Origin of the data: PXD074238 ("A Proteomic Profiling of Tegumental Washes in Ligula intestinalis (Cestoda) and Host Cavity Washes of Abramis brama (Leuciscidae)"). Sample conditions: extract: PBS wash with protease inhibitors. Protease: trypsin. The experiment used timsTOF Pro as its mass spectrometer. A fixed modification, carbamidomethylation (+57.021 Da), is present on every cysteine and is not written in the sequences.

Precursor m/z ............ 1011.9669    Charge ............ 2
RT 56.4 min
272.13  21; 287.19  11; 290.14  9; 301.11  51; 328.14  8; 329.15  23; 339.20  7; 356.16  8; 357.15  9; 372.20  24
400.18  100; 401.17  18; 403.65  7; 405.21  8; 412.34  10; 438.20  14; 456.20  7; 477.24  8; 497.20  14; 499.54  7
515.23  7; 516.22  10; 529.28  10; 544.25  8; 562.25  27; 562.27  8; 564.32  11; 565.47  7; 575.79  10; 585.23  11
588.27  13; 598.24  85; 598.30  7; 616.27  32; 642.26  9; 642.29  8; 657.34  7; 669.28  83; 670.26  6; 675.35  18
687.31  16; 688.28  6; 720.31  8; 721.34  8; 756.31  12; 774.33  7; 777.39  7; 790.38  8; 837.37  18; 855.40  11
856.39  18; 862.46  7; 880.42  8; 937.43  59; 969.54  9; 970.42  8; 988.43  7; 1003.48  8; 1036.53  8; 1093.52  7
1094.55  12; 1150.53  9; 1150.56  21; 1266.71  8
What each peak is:
  290.14 y2
  562.25 y5
  675.35 y6
  790.38 y7
  937.43 y8
  1093.52 y10
  1150.56 y11
  575.79 y11 2+
  301.11 b4
  400.18 b5
  616.27 b7
  774.33 b9
  544.25 y5-H2O
  657.34 y6-H2O
  497.20 b6-H2O
  598.24 b7-H2O
  669.28 b8-H2O
  756.31 b9-H2O
  855.40 b10-H2O
  272.13 internal-GVD
Plausible peptides:
- [+27.9949]-GTGGVDTASVGGVFDISNADR, probability 0.90
Molecular formula: C83H131N25O34
Theoretical neutral mass: 2021.9290 Da
Mass error: -4.8 ppm
Intensity explained: 57%
Cleavages seen: 11 of 20
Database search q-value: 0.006